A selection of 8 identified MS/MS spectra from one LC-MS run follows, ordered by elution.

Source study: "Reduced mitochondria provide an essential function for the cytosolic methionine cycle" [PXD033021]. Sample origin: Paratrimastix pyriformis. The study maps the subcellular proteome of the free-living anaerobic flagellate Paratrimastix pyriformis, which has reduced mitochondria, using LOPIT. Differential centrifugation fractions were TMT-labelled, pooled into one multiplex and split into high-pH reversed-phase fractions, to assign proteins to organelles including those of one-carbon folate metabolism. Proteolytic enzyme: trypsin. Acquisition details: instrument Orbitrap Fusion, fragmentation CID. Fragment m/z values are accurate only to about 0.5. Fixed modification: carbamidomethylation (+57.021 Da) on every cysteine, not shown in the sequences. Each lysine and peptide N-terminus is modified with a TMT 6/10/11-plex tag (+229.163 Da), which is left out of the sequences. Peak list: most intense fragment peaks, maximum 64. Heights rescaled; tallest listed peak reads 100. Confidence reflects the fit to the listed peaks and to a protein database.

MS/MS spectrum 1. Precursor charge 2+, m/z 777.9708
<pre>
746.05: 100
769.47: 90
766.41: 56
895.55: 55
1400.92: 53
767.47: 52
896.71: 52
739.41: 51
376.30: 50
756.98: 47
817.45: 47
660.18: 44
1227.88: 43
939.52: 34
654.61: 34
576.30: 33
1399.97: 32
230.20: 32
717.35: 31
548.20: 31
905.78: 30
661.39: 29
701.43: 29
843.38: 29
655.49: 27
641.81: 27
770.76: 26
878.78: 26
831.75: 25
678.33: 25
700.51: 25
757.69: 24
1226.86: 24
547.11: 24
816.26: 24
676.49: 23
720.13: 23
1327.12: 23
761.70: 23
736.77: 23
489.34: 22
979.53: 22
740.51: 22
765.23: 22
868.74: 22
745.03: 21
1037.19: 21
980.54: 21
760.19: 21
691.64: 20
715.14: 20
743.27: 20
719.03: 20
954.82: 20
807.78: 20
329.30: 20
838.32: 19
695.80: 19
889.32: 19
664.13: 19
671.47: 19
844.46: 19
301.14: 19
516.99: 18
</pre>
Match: VSMLGVYSIK (99%)
Theoretical neutral mass: 1553.9257 Da
Matched intensity: 23%
Interpreted peaks:
<pre>
746.05: 100 n/a
769.47: 90 n/a
766.41: 56 n/a
895.55: 55 y6
1400.92: 53 n/a
767.47: 52 n/a
896.71: 52 n/a
739.41: 51 y4
376.30: 50 y1
756.98: 47 n/a
817.45: 47 n/a
660.18: 44 b4
1227.88: 43 n/a
939.52: 34 n/a
654.61: 34 n/a
576.30: 33 y3
1399.97: 32 n/a
230.20: 32 n/a
717.35: 31 b5
548.20: 31 n/a
905.78: 30 n/a
661.39: 29 n/a
701.43: 29 n/a
843.38: 29 n/a
655.49: 27 n/a
641.81: 27 n/a
770.76: 26 n/a
878.78: 26 n/a
831.75: 25 n/a
678.33: 25 n/a
700.51: 25 n/a
757.69: 24 n/a
1226.86: 24 y9
547.11: 24 b3
816.26: 24 b6
676.49: 23 n/a
720.13: 23 n/a
1327.12: 23 n/a
761.70: 23 n/a
736.77: 23 n/a
489.34: 22 y2
979.53: 22 b7
740.51: 22 y4+i
765.23: 22 n/a
868.74: 22 n/a
745.03: 21 n/a
1037.19: 21 n/a
980.54: 21 n/a
760.19: 21 n/a
691.64: 20 n/a
715.14: 20 n/a
743.27: 20 n/a
719.03: 20 n/a
954.82: 20 n/a
807.78: 20 n/a
329.30: 20 b1
838.32: 19 y5
695.80: 19 n/a
889.32: 19 n/a
664.13: 19 n/a
671.47: 19 n/a
844.46: 19 n/a
301.14: 19 a1
516.99: 18 n/a
</pre>

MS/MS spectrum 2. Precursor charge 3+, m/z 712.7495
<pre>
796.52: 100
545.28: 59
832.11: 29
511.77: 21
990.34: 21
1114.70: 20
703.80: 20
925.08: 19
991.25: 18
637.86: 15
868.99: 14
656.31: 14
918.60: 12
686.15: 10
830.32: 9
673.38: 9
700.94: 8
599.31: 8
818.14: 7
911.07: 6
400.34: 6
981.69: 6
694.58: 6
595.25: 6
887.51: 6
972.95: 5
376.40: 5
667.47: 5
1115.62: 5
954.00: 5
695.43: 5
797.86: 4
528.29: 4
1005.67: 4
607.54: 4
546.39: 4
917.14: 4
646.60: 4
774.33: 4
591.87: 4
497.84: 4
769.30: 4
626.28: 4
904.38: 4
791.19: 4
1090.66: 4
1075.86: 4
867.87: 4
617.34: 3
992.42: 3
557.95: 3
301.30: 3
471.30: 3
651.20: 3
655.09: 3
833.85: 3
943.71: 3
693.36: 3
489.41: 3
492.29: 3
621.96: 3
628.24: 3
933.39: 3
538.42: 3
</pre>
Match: AVAGAGPLRPILMDAWIR (99%)
Theoretical neutral mass: 2135.2240 Da
Matched intensity: 58%
Interpreted peaks:
<pre>
796.52: 100 b14²⁺
545.28: 59 y4
832.11: 29 b15²⁺
511.77: 21 b9²⁺
990.34: 21 n/a
1114.70: 20 y9
703.80: 20 n/a
925.08: 19 b16²⁺
991.25: 18 n/a
637.86: 15 n/a
868.99: 14 y16²⁺
656.31: 14 b6
918.60: 12 y17²⁺
686.15: 10 n/a
830.32: 9 n/a
673.38: 9 b12²⁺
700.94: 8 n/a
599.31: 8 b5
818.14: 7 n/a
911.07: 6 n/a
400.34: 6 b2
981.69: 6 b17²⁺
694.58: 6 n/a
595.25: 6 n/a
887.51: 6 n/a
972.95: 5 n/a
376.40: 5 n/a
667.47: 5 n/a
1115.62: 5 y9+i
954.00: 5 n/a
695.43: 5 n/a
797.86: 4 n/a
528.29: 4 n/a
1005.67: 4 n/a
607.54: 4 n/a
546.39: 4 y4+i
917.14: 4 n/a
646.60: 4 n/a
774.33: 4 y6-NH3
591.87: 4 n/a
497.84: 4 n/a
769.30: 4 n/a
626.28: 4 n/a
904.38: 4 y7
791.19: 4 n/a
1090.66: 4 n/a
1075.86: 4 n/a
867.87: 4 n/a
617.34: 3 n/a
992.42: 3 n/a
557.95: 3 y9²⁺
301.30: 3 b1
471.30: 3 b3
651.20: 3 n/a
655.09: 3 n/a
833.85: 3 n/a
943.71: 3 n/a
693.36: 3 n/a
489.41: 3 n/a
492.29: 3 n/a
621.96: 3 n/a
628.24: 3 n/a
933.39: 3 n/a
538.42: 3 n/a
</pre>

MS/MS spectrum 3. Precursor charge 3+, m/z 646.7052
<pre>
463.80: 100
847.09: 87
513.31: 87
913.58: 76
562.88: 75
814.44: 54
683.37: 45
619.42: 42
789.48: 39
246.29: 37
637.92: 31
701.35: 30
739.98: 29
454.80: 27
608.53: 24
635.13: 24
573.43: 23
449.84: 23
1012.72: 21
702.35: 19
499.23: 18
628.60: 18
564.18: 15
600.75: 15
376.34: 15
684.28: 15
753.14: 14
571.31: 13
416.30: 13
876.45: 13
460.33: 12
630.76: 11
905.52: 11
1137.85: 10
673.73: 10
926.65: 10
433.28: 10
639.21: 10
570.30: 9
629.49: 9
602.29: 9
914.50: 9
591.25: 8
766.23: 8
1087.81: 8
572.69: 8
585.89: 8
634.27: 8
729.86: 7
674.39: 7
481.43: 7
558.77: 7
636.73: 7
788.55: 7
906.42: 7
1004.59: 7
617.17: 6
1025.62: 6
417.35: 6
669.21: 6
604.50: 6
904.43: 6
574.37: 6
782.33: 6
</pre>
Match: VIEMSHVVLQIVDAR (99%)
Theoretical neutral mass: 1937.0971 Da
Matched intensity: 58%
Interpreted peaks:
<pre>
463.80: 100 b6²⁺
847.09: 87 b13²⁺
513.31: 87 b7²⁺
913.58: 76 y8
562.88: 75 b8²⁺
814.44: 54 y7
683.37: 45 b10²⁺
619.42: 42 n/a
789.48: 39 b5 or b12²⁺
246.29: 37 y2
637.92: 31 n/a
701.35: 30 y6
739.98: 29 b11²⁺ or y13-H2O²⁺
454.80: 27 n/a
608.53: 24 n/a
635.13: 24 n/a
573.43: 23 y5
449.84: 23 n/a
1012.72: 21 y9
702.35: 19 n/a
499.23: 18 n/a
628.60: 18 n/a
564.18: 15 n/a
600.75: 15 n/a
376.34: 15 n/a
684.28: 15 n/a
753.14: 14 n/a
571.31: 13 b3
416.30: 13 n/a
876.45: 13 n/a
460.33: 12 y4
630.76: 11 n/a
905.52: 11 n/a
1137.85: 10 n/a
673.73: 10 n/a
926.65: 10 b6
433.28: 10 n/a
639.21: 10 n/a
570.30: 9 n/a
629.49: 9 n/a
602.29: 9 n/a
914.50: 9 y8+i
591.25: 8 n/a
766.23: 8 n/a
1087.81: 8 n/a
572.69: 8 n/a
585.89: 8 n/a
634.27: 8 n/a
729.86: 7 n/a
674.39: 7 n/a
481.43: 7 n/a
558.77: 7 n/a
636.73: 7 n/a
788.55: 7 n/a
906.42: 7 n/a
1004.59: 7 n/a
617.17: 6 n/a
1025.62: 6 b7
417.35: 6 n/a
669.21: 6 n/a
604.50: 6 n/a
904.43: 6 n/a
574.37: 6 y5+i
782.33: 6 n/a
</pre>

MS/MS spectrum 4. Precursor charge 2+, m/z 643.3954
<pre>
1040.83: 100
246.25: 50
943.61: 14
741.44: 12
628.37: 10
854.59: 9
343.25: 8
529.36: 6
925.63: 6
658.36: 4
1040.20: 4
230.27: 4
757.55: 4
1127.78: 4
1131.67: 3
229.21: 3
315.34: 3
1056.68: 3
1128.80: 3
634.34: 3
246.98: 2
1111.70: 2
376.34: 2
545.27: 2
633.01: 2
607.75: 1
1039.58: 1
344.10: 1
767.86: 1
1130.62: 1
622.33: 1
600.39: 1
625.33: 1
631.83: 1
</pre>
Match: LWVILADAR (99%)
Theoretical neutral mass: 1284.7757 Da
Matched intensity: 84%
Interpreted peaks:
<pre>
1040.83: 100 b7
246.25: 50 y2
943.61: 14 y8
741.44: 12 b4
628.37: 10 b3
854.59: 9 b5
343.25: 8 b1
529.36: 6 b2
925.63: 6 n/a
658.36: 4 y6
1040.20: 4 n/a
230.27: 4 n/a
757.55: 4 y7
1127.78: 4 n/a
1131.67: 3 n/a
229.21: 3 y2-NH3
315.34: 3 a1
1056.68: 3 n/a
1128.80: 3 n/a
634.34: 3 precursor-H2O²⁺
246.98: 2 n/a
1111.70: 2 b8
376.34: 2 n/a
545.27: 2 n/a
633.01: 2 n/a
607.75: 1 n/a
1039.58: 1 n/a
344.10: 1 n/a
767.86: 1 n/a
1130.62: 1 n/a
622.33: 1 n/a
600.39: 1 n/a
625.33: 1 n/a
631.83: 1 n/a
</pre>

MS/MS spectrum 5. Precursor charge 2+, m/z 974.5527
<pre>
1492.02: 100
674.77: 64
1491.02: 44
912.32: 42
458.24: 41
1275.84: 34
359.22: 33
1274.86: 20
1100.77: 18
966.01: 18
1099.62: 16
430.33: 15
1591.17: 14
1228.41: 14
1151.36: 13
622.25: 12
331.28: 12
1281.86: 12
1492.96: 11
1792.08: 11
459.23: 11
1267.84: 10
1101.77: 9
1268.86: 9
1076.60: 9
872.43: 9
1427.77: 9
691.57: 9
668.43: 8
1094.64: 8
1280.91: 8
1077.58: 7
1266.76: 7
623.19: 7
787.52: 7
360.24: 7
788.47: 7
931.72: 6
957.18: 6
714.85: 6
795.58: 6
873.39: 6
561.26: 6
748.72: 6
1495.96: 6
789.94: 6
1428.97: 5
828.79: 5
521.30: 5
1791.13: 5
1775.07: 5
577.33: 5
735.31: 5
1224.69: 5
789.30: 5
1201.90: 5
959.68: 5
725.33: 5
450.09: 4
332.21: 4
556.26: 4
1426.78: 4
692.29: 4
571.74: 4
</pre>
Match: EVPLGFSTVDLSSVLR (99%)
Theoretical neutral mass: 1947.0880 Da
Matched intensity: 39%
Interpreted peaks:
<pre>
1492.02: 100 n/a
674.77: 64 y6
1491.02: 44 y14
912.32: 42 n/a
458.24: 41 b2
1275.84: 34 n/a
359.22: 33 b1
1274.86: 20 b10
1100.77: 18 n/a
966.01: 18 n/a
1099.62: 16 n/a
430.33: 15 a2
1591.17: 14 n/a
1228.41: 14 n/a
1151.36: 13 n/a
622.25: 12 n/a
331.28: 12 a1
1281.86: 12 n/a
1492.96: 11 n/a
1792.08: 11 n/a
459.23: 11 b2+i
1267.84: 10 n/a
1101.77: 9 n/a
1268.86: 9 n/a
1076.60: 9 y10
872.43: 9 b6
1427.77: 9 n/a
691.57: 9 n/a
668.43: 8 b4
1094.64: 8 n/a
1280.91: 8 y12
1077.58: 7 y10+i
1266.76: 7 n/a
623.19: 7 n/a
787.52: 7 n/a
360.24: 7 b1+i
788.47: 7 n/a
931.72: 6 a7
957.18: 6 n/a
714.85: 6 n/a
795.58: 6 y15²⁺
873.39: 6 b6+i
561.26: 6 y5
748.72: 6 n/a
1495.96: 6 n/a
789.94: 6 n/a
1428.97: 5 n/a
828.79: 5 n/a
521.30: 5 n/a
1791.13: 5 n/a
1775.07: 5 n/a
577.33: 5 n/a
735.31: 5 n/a
1224.69: 5 n/a
789.30: 5 n/a
1201.90: 5 n/a
959.68: 5 b7
725.33: 5 b5
450.09: 4 n/a
332.21: 4 n/a
556.26: 4 n/a
1426.78: 4 n/a
692.29: 4 n/a
571.74: 4 n/a
</pre>

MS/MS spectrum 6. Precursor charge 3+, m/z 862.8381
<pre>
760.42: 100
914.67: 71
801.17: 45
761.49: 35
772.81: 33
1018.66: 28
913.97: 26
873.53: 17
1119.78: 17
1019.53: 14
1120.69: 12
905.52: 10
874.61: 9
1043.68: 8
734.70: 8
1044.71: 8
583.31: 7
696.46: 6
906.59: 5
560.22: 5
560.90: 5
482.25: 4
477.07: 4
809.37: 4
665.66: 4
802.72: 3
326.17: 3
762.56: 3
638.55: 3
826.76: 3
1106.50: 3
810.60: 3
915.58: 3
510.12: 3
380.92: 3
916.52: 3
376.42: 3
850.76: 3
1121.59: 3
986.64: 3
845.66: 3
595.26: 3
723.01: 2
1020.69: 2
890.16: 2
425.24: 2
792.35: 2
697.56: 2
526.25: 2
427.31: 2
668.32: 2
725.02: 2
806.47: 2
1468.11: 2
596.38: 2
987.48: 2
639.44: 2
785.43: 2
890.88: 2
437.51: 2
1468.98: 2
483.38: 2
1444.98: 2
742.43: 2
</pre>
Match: FFNPAVITPIDVGILPADTK (99%)
Theoretical neutral mass: 2585.4875 Da
Matched intensity: 64%
Interpreted peaks:
<pre>
760.42: 100 y5
914.67: 71 n/a
801.17: 45 b13²⁺
761.49: 35 y5+i
772.81: 33 b12²⁺
1018.66: 28 b7
913.97: 26 b15²⁺
873.53: 17 y6
1119.78: 17 b8
1019.53: 14 b7+i
1120.69: 12 b8+i
905.52: 10 b6
874.61: 9 y6+i
1043.68: 8 y8
734.70: 8 n/a
1044.71: 8 n/a
583.31: 7 n/a
696.46: 6 n/a
906.59: 5 b6+i
560.22: 5 n/a
560.90: 5 n/a
482.25: 4 n/a
477.07: 4 n/a
809.37: 4 n/a
665.66: 4 n/a
802.72: 3 n/a
326.17: 3 n/a
762.56: 3 n/a
638.55: 3 n/a
826.76: 3 n/a
1106.50: 3 n/a
810.60: 3 n/a
915.58: 3 n/a
510.12: 3 n/a
380.92: 3 y5²⁺
916.52: 3 n/a
376.42: 3 y1
850.76: 3 n/a
1121.59: 3 n/a
986.64: 3 y7
845.66: 3 n/a
595.26: 3 n/a
723.01: 2 b11²⁺
1020.69: 2 n/a
890.16: 2 n/a
425.24: 2 n/a
792.35: 2 n/a
697.56: 2 n/a
526.25: 2 n/a
427.31: 2 n/a
668.32: 2 n/a
725.02: 2 n/a
806.47: 2 b5
1468.11: 2 n/a
596.38: 2 n/a
987.48: 2 y7+i
639.44: 2 n/a
785.43: 2 n/a
890.88: 2 n/a
437.51: 2 n/a
1468.98: 2 n/a
483.38: 2 n/a
1444.98: 2 n/a
742.43: 2 n/a
</pre>

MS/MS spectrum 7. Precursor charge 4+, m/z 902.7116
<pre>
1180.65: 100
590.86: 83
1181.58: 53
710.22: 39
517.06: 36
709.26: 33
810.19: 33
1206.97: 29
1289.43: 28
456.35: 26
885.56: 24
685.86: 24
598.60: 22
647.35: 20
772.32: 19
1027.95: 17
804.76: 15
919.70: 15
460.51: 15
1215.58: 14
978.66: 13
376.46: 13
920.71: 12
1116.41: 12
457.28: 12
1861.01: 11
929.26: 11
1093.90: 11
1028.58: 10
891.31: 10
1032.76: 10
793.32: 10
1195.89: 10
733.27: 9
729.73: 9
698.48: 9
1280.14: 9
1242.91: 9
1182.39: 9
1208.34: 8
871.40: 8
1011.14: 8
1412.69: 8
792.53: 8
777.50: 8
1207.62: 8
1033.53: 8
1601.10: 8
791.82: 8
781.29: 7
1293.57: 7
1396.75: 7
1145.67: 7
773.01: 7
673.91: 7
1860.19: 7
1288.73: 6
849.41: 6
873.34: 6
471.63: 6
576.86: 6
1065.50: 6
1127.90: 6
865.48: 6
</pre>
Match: LIPGVPLLYCNLNCVVMELPSSQNEEFSR (90%)
Theoretical neutral mass: 3606.8087 Da
Matched intensity: 53%
Interpreted peaks:
<pre>
1180.65: 100 y10
590.86: 83 y10²⁺
1181.58: 53 y10+i
710.22: 39 n/a
517.06: 36 b8²⁺
709.26: 33 b5
810.19: 33 n/a
1206.97: 29 y20²⁺
1289.43: 28 n/a
456.35: 26 b2
885.56: 24 n/a
685.86: 24 n/a
598.60: 22 b9²⁺
647.35: 20 y11²⁺
772.32: 19 n/a
1027.95: 17 b16²⁺
804.76: 15 n/a
919.70: 15 b7
460.51: 15 b7²⁺
1215.58: 14 n/a
978.66: 13 b15²⁺
376.46: 13 n/a
920.71: 12 n/a
1116.41: 12 n/a
457.28: 12 n/a
1861.01: 11 n/a
929.26: 11 b14²⁺
1093.90: 11 b17²⁺
1028.58: 10 n/a
891.31: 10 n/a
1032.76: 10 b8
793.32: 10 n/a
1195.89: 10 b9
733.27: 9 n/a
729.73: 9 n/a
698.48: 9 n/a
1280.14: 9 n/a
1242.91: 9 n/a
1182.39: 9 n/a
1208.34: 8 n/a
871.40: 8 n/a
1011.14: 8 n/a
1412.69: 8 n/a
792.53: 8 n/a
777.50: 8 y13²⁺
1207.62: 8 n/a
1033.53: 8 n/a
1601.10: 8 n/a
791.82: 8 n/a
781.29: 7 y6
1293.57: 7 y11
1396.75: 7 n/a
1145.67: 7 n/a
773.01: 7 n/a
673.91: 7 n/a
1860.19: 7 n/a
1288.73: 6 y21²⁺
849.41: 6 n/a
873.34: 6 n/a
471.63: 6 n/a
576.86: 6 n/a
1065.50: 6 y9-H2O
1127.90: 6 n/a
865.48: 6 n/a
</pre>

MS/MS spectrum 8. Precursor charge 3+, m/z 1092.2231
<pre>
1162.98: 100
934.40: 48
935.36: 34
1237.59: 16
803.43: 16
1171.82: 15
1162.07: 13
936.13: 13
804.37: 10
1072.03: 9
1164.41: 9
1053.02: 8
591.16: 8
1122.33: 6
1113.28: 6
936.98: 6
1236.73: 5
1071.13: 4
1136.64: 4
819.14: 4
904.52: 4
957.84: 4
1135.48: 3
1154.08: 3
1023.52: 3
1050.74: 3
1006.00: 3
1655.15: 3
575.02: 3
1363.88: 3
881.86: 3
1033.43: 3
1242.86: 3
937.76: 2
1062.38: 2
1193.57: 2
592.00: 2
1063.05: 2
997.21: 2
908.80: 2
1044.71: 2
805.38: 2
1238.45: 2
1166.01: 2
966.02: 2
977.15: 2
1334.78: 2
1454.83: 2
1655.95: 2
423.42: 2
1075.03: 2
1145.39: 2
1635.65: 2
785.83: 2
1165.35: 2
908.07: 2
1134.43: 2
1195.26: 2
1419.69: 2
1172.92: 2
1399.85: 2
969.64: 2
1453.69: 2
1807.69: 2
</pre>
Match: SGFGVDGSSIGFLSITASDLTVMPDPATFR (90%)
Theoretical neutral mass: 3273.6430 Da
Matched intensity: 36%
Interpreted peaks:
<pre>
1162.98: 100 n/a
934.40: 48 y8
935.36: 34 y8+i
1237.59: 16 n/a
803.43: 16 y7
1171.82: 15 n/a
1162.07: 13 b22-H2O²⁺
936.13: 13 n/a
804.37: 10 y7+i
1072.03: 9 n/a
1164.41: 9 n/a
1053.02: 8 n/a
591.16: 8 y5
1122.33: 6 n/a
1113.28: 6 n/a
936.98: 6 n/a
1236.73: 5 b23²⁺
1071.13: 4 b20²⁺
1136.64: 4 b10
819.14: 4 n/a
904.52: 4 b17-H2O²⁺
957.84: 4 n/a
1135.48: 3 n/a
1154.08: 3 n/a
1023.52: 3 b9
1050.74: 3 n/a
1006.00: 3 n/a
1655.15: 3 n/a
575.02: 3 n/a
1363.88: 3 n/a
881.86: 3 n/a
1033.43: 3 y9
1242.86: 3 n/a
937.76: 2 n/a
1062.38: 2 n/a
1193.57: 2 b11
592.00: 2 y5+i
1063.05: 2 n/a
997.21: 2 n/a
908.80: 2 n/a
1044.71: 2 n/a
805.38: 2 n/a
1238.45: 2 n/a
1166.01: 2 n/a
966.02: 2 n/a
977.15: 2 n/a
1334.78: 2 n/a
1454.83: 2 n/a
1655.95: 2 n/a
423.42: 2 n/a
1075.03: 2 n/a
1145.39: 2 n/a
1635.65: 2 n/a
785.83: 2 n/a
1165.35: 2 n/a
908.07: 2 n/a
1134.43: 2 n/a
1195.26: 2 n/a
1419.69: 2 n/a
1172.92: 2 n/a
1399.85: 2 n/a
969.64: 2 n/a
1453.69: 2 n/a
1807.69: 2 n/a
</pre>